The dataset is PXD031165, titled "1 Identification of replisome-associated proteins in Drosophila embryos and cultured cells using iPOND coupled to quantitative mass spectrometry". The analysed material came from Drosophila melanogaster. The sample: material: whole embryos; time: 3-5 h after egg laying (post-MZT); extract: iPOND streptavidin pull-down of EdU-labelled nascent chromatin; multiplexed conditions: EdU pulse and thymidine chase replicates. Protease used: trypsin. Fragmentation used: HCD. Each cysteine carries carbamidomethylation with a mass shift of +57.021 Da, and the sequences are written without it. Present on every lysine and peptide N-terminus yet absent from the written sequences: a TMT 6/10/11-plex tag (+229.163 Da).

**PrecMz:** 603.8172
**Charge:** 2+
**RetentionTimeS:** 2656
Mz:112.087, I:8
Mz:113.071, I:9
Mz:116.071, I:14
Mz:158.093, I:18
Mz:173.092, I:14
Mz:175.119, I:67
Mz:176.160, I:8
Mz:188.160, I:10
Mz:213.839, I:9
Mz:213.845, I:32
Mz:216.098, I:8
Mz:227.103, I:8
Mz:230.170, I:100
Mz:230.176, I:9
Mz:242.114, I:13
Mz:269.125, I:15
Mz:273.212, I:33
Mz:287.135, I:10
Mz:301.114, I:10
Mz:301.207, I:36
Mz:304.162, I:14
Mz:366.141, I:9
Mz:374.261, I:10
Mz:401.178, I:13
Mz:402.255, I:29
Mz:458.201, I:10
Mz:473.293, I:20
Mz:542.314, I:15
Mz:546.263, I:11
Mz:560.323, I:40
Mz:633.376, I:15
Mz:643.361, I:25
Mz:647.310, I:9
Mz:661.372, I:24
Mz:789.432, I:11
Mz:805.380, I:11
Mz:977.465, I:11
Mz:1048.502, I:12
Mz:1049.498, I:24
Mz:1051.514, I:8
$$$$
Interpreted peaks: 175.119 [y1 +R], 304.162 [y2 +E], 546.263 [y5 +AGN], 647.310 [y6 +T], 805.380 [y8 +AS], 301.207 [b1 +A], 402.255 [b2 +T], 473.293 [b3 +A], 560.323 [b4 +S], 661.372 [b5 +T], 789.432 [b7 +AG], 158.093 [y1-NH3], 287.135 [y2-NH3], 401.178 [y3-NH3], 458.201 [y4-NH3], 542.314 [b4-H2O], 643.361 [b5-H2O], 273.212 [a1], 374.261 [a2], 633.376 [a5], 173.092 [internal TA], 301.114 [internal GNE], 112.087 [immonium R-NH3], 230.170 [cleaved tag]
Candidates, best first:
1. ATASTAGNER | 0.99
PTMs: only the fixed ones | Precursor mass error: -0.4 ppm | Share of listed intensity explained: 73% | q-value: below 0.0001 | Protein: Protein claret segregational (ncd, P20480) | Neutral mass: 1205.620 Da